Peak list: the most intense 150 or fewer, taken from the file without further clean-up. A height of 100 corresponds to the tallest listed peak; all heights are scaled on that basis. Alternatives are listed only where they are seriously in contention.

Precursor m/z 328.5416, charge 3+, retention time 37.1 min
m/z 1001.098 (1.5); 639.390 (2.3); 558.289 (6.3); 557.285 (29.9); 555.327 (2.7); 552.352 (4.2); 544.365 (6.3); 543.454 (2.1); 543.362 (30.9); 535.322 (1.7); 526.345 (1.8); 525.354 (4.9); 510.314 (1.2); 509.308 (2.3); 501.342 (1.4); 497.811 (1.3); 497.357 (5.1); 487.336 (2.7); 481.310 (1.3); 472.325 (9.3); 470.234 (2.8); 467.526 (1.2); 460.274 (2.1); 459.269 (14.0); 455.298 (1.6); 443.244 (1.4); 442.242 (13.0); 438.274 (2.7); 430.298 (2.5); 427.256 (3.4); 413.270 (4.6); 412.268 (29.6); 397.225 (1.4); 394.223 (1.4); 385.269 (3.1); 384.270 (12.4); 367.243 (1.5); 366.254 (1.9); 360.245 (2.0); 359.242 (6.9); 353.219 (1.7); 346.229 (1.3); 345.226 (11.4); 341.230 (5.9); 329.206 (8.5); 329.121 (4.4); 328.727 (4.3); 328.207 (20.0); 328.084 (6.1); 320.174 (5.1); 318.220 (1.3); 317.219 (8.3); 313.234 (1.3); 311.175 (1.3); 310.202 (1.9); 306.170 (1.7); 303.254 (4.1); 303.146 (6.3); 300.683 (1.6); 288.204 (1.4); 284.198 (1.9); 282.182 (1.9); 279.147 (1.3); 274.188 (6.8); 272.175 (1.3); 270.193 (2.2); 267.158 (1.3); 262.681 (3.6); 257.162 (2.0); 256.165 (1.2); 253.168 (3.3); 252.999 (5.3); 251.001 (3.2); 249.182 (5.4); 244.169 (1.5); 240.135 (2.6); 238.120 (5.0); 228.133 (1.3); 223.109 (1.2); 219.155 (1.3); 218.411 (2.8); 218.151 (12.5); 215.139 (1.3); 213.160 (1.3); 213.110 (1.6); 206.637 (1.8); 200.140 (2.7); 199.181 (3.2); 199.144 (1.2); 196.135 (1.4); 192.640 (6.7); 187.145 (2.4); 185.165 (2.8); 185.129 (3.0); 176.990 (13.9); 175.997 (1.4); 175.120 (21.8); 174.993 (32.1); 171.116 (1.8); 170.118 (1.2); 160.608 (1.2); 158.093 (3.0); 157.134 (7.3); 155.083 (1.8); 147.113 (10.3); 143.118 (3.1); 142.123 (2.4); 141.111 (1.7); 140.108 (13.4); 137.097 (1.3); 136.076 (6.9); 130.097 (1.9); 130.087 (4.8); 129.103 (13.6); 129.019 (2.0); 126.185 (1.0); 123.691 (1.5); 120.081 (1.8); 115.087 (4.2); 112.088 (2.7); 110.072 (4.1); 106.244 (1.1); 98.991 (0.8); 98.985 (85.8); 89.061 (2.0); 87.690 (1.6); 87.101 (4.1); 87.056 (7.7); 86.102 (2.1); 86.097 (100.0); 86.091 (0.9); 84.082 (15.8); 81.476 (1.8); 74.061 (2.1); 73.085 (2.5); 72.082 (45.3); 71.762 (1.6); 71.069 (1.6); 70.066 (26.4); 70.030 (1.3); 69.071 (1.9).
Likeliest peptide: IRAALNAVR
How sure: high
Elemental formula: C42H78N16O11; Mass error: -0.6 ppm; Protein match: Na(+)/H(+) exchange regulatory cofactor NHE-RF1 (NHERF1, O14745); Stretches of unproven order: I1-R2
Explained peaks: 72.082 Imm-V, 73.085 Imm-V isotope, 86.097 Imm-L/I, 87.056 Imm-N, 87.101 Imm-L/I isotope, 112.088 Imm-R-NH3, 158.093 y1-NH3, 171.116 b3 2+, 175.120 y1, 206.637 b4 2+, 253.168 b2-NH3, 256.165 int. AAL, 257.162 y2-NH3, 270.193 b2, 274.188 y2, 313.234 a3, 341.230 b3, 345.226 y3, 346.229 y3 isotope, 384.270 a4, 412.268 b4, 413.270 b4 isotope, 427.256 y8-NH3 2+, 442.242 y4-NH3, 443.244 y4-NH3 isotope, 459.269 y4, 460.274 y4 isotope, 497.357 a5, 525.354 b5, 555.327 y5-NH3, 639.390 b6

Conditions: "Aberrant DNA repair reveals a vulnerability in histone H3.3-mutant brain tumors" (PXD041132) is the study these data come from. This one is from Homo sapiens. Recorded for this sample: strain: U2OS; material: cells (histone gel bands from total extract). The protein sample was treated with trypsin for digestion. Spectra were acquired by HCD fragmentation; the instrument was Q Exactive HF.